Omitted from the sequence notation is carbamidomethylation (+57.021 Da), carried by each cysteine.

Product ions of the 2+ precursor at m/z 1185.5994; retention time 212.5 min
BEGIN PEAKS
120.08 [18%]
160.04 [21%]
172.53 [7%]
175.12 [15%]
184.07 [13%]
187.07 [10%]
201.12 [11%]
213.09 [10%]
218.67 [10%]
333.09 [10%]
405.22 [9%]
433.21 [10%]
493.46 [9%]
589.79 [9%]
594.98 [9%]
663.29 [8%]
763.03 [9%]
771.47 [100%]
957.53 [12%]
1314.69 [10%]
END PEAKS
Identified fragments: 175.12 = y1+, 771.47 = y7+, 957.53 = y9+, 1314.69 = y12+, 433.21 = b4+, 663.29 = b6+, 187.07 = int AD, 201.12 = int LS, 213.09 = int DP, 120.08 = imm(F)
Leading candidate: FGVETEVFFEVEADPTLSVVR, probability 90%
Chemical formula: C109H164N24O35 | Error: +2.2 ppm | Matched intensity: 66% | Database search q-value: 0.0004 | Observed mass: 2369.184 Da | Order not shown by the fragments: F1-E4, T5-E6, V7-F9, E10-E12, A13-D14, P15-V20

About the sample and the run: Species in the dataset: Candida albicans and Proteus mirabilis HI4320. The sample: strain: HI4320; medium: KBM cell culture medium; treatment: none (unconditioned medium); time: 5 h. Proteins were cut into peptides with trypsin. Spectra from Q Exactive HF.